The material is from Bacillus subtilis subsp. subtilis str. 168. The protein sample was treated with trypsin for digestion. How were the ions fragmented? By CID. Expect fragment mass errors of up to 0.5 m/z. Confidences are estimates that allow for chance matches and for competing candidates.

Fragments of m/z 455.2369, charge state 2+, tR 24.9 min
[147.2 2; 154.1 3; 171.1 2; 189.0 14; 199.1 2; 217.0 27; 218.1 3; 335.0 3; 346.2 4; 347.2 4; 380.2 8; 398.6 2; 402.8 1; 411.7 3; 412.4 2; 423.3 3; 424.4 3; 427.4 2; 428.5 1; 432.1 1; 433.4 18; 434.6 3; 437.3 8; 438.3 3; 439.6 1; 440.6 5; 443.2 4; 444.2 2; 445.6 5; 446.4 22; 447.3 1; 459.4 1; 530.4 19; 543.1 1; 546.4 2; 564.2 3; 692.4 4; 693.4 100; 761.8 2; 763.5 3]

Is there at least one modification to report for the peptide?
No modification to report.

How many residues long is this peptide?
It has 8 residues.

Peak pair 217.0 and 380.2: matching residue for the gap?
The gap comes to 163.2. The residue that fits is tyrosine (Y), residue mass 163.1.

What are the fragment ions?
346.2 → y3
530.4 → y5
693.4 → y6
347.2 → y6(2+)
411.7 → y7(2+)
217.0 → b2
380.2 → b3
564.2 → b5
692.4 → b6
763.5 → b7
433.4 → b4-18
546.4 → b5-18
189.0 → a2
423.3 → a4
446.4 → precursor-18(2+)

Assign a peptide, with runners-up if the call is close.
SEYALQAK (confidence 0.99)

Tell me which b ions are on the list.
b2, b3, b5, b6 and b7.